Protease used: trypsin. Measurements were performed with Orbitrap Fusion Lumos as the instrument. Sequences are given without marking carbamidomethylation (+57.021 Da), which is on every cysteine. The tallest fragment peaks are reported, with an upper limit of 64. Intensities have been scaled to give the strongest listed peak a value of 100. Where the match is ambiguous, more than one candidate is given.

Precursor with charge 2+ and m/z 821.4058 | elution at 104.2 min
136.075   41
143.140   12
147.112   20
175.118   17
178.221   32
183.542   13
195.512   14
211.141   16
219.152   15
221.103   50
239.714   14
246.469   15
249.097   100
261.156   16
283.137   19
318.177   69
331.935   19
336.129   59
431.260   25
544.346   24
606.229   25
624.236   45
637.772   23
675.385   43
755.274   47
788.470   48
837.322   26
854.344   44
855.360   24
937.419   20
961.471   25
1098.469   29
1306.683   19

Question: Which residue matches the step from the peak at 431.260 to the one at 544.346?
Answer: The observed gap, 113.086, agrees with the residue mass of leucine or isoleucine (L/I), 113.084.

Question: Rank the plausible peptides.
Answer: {"(-17.03)-QHSSSNMVIMLIGNK": 0.99}

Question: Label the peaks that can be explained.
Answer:
mz,ion
147.112,y1
261.156,y2
318.177,y3
431.260,y4
544.346,y5
675.385,y6
788.470,y7
1306.683,y12
249.097,b2
336.129,b3
624.236,b6
755.274,b7
854.344,b8
1098.469,b10
606.229,b6-H2O
837.322,b8-NH3
221.103,a2

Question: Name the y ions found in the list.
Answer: y1, y2, y3, y4, y5, y6, y7 and y12.